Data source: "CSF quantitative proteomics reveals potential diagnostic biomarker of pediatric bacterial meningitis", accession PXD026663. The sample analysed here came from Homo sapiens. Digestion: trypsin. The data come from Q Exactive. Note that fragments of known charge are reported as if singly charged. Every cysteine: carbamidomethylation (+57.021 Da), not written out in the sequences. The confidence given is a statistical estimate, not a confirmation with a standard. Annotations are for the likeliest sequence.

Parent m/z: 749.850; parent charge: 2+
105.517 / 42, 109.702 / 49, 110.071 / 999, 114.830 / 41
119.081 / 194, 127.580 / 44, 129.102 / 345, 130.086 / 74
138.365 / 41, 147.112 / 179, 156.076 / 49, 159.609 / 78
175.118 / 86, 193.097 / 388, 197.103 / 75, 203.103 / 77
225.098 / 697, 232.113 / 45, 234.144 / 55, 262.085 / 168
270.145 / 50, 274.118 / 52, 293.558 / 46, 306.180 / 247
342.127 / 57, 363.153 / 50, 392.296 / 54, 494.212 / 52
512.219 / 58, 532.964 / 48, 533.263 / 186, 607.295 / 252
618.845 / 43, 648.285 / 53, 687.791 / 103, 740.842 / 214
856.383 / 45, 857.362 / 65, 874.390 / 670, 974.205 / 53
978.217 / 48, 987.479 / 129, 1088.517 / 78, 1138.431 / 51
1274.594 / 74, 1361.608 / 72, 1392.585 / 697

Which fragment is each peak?
110.07,imm(H)
129.10,y1-H2O
130.09,y1-NH3
147.11,y1
197.10,a2
225.10,b2
274.12,internal-SW
342.13,internal-PED
494.21,b4-H2O
512.22,b4
533.26,y5
607.30,b5-H2O
648.29,y6
740.84,prec-H2O^2+
856.38,y8-H2O
857.36,y8-NH3
874.39,y8
987.48,y9
1088.52,y10
1274.59,y11
1361.61,y12

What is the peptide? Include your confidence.
HSWTIPEDGNSQK
P(correct): 0.99
Alternative assignments: n/a

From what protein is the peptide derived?
Multimerin-1 (MMRN1, Q13201), residues 25 to 37.

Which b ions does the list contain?
b2 and b4.

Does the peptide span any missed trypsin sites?
No site was missed.